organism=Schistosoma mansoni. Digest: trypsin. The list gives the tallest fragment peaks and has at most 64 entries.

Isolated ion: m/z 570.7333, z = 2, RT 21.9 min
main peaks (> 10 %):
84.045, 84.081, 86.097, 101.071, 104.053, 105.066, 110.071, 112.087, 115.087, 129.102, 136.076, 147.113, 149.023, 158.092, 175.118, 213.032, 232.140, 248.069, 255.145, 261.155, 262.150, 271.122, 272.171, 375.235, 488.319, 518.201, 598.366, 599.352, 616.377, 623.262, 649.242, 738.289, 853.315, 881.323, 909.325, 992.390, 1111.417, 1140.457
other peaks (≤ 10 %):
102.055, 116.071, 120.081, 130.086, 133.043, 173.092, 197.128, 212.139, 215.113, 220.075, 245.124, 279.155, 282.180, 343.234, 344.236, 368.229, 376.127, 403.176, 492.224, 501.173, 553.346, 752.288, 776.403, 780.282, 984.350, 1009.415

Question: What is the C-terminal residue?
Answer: It is arginine (R).

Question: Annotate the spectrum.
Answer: 175.12 (y1) | 232.14 (y2) | 492.22 (y4) | 623.26 (y5) | 738.29 (y6) | 853.32 (y7) | 1009.42 (y8) | 403.18 (b3) | 518.20 (b4) | 649.24 (b5) | 780.28 (b6) | 909.33 (b7) | 158.09 (y1-NH3) | 215.11 (y2-NH3) | 992.39 (y8-NH3) | 271.12 (b2-NH3) | 501.17 (b4-NH3) | 752.29 (a6) | 881.32 (a7) | 1140.46 (precursor) | 84.05 (Imm-E-H2O) | 102.06 (Imm-E) | 104.05 (Imm-M) | 112.09 (Imm-R-NH3)

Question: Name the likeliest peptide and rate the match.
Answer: MRDDMMEGR, almost certain